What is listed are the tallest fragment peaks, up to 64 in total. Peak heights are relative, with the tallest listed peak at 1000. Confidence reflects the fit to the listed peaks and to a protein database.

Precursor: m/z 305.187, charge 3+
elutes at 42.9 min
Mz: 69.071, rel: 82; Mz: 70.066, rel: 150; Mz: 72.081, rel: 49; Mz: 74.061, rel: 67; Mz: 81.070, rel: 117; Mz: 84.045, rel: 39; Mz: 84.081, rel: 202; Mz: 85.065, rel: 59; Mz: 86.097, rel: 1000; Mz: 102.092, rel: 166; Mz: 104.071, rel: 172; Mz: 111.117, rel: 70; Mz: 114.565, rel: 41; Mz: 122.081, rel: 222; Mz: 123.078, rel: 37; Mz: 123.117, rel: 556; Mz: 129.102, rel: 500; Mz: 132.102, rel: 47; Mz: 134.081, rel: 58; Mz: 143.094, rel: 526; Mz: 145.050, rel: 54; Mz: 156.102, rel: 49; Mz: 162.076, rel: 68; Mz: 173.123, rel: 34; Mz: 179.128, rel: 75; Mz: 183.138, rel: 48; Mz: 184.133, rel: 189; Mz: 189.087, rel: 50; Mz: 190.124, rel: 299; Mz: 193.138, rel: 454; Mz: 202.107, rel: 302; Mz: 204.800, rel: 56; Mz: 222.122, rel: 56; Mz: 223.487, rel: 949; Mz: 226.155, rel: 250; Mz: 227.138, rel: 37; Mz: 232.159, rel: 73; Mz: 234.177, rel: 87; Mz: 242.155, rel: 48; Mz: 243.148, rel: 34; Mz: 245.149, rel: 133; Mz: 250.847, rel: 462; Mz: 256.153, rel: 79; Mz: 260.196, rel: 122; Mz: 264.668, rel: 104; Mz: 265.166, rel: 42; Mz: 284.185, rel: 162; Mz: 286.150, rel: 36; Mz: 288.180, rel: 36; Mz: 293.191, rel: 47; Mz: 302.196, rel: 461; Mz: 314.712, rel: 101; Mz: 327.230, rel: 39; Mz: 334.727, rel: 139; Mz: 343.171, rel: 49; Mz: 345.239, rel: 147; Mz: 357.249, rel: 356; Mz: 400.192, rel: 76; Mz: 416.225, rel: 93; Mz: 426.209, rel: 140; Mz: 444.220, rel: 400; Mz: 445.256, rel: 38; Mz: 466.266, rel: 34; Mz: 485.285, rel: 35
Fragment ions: 132.102: y1 | 260.196: y2 | 357.249: y3 | 179.128: y3++ | 286.150: b2 | 343.171: b3 | 444.220: b4 | 426.209: b4-H2O | 416.225: a4 | 70.066: imm(P) | 74.061: imm(T) | 84.045: imm(E-H2O) | 84.081: imm(K-NH3) | 86.097: imm(L/I)
Interpretation: REGTIPKL
Confidence in the match: confident, 99%
PTMs: none
Elemental formula: C40H72N12O12
Explained intensity: 26%
Bond coverage: 6 of 7
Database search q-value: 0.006
Organism: Homo sapiens
Observed mass: 912.539 Da

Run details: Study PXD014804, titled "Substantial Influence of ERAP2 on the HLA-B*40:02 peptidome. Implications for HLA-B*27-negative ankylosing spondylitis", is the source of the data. The biological material was derived from Homo sapiens. Experimental condition: strain: HMy2.C1R transfected with HLA-B*40:02; material: B lymphoblastoid cells; extract: HLA class I-bound peptides (W6/32 immunoaffinity, acid elution). Digestion enzyme: none used. Instrument: Q Exactive (fragmentation by HCD).